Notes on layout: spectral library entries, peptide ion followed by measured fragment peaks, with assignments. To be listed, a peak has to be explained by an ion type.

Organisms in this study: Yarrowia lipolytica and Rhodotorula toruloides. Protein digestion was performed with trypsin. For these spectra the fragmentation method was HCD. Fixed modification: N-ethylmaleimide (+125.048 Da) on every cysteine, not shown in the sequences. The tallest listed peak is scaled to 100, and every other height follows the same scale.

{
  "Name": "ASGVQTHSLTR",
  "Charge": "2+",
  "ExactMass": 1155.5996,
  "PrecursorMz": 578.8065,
  "peakList": [[842.45, 100, "y7"], [714.39, 73, "y6"], [499.77, 48, "y9++"], [613.34, 44, "y5"], [569.80, 42, "prec-H2O++"], [543.29, 40, "y10++"], [287.17, 36, "a4"], [476.28, 33, "y4"], [198.09, 29, "b3-H2O"], [315.17, 19, "b4"], [998.53, 18, "y9"], [413.21, 17, "y7-NH3++"], [570.30, 16, "prec-NH3++"], [412.72, 14, "y7-H2O++"], [471.26, 13, "y8++"], [175.12, 12, "y1"], [421.73, 11, "y7++"], [825.42, 10, "y7-NH3"], [276.17, 10, "y2"], [941.51, 9, "y8"], [824.43, 8, "y7-H2O"], [216.10, 7, "b3"], [131.08, 7, "a2"], [490.77, 7, "y9-H2O++"], [389.25, 7, "y3"], [534.28, 6, "y10-H2O++"], [681.33, 6, "b7"], [159.08, 6, "b2"], [285.15, 5, "GVQ internal"], [534.78, 5, "y10-NH3++"], [491.26, 5, "y9-NH3++"], [881.45, 4, "b9"], [696.38, 4, "y6-H2O"], [372.19, 4, "SGVQ internal"], [595.33, 3, "y5-H2O"], [443.22, 3, "b5"], [110.07, 3, "imm. H"], [307.17, 3, "y5++"], [415.23, 3, "a5"], [653.34, 3, "a7"], [663.32, 3, "b7-H2O"], [426.20, 3, "b5-NH3"], [228.13, 3, "VQ internal"]]
}
Confidence in the match: 99%